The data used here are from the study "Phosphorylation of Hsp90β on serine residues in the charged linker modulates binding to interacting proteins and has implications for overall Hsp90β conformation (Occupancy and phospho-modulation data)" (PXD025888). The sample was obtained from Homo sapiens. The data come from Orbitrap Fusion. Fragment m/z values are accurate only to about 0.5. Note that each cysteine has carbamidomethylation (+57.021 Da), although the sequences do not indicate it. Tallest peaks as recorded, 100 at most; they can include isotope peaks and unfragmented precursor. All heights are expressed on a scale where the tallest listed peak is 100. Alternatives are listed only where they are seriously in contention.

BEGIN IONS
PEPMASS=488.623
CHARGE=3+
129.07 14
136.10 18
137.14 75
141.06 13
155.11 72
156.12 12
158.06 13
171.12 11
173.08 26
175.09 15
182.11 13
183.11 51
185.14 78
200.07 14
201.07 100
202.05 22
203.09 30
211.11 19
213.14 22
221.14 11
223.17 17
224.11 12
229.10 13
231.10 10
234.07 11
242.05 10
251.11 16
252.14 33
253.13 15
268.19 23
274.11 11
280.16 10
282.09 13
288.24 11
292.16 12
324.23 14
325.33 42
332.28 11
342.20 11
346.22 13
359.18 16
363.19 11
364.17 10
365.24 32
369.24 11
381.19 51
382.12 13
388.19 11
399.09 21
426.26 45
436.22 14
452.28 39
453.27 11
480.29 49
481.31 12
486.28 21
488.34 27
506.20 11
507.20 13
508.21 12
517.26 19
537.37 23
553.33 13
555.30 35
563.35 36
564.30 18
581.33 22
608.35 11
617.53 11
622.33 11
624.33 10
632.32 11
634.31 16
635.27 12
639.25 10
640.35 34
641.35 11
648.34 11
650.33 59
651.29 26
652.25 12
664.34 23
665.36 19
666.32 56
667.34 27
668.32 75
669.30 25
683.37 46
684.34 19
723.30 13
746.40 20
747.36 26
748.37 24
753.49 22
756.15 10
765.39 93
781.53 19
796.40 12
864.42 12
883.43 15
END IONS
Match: R(+10.01)LTVTSLQETGLK(+8.01) (confidence 99%)
Mods: a heavy SILAC label on R1 and a heavy SILAC label on K13; Formula: C50[13C]12H112N12[15N]6O21; Explained intensity: 32%; Protein: Filamin-C (FLNC, Q14315); Position in protein: 2410-2422
Peaks accounted for: {"137.14": "y1-H2O", "155.11": "y1", "252.14": "a2", "268.19": "y2", "280.16": "b2", "325.33": "y3", "342.20": "y6²⁺", "363.19": "b3-H2O", "381.19": "b3", "382.12": "b3 13C", "426.26": "y4", "480.29": "b4", "481.31": "b4 13C", "555.30": "y5", "563.35": "b5-H2O", "581.33": "b5", "668.32": "b6", "669.30": "b6 13C", "683.37": "y6", "684.34": "y6 13C", "781.53": "b7", "796.40": "y7", "883.43": "y8"}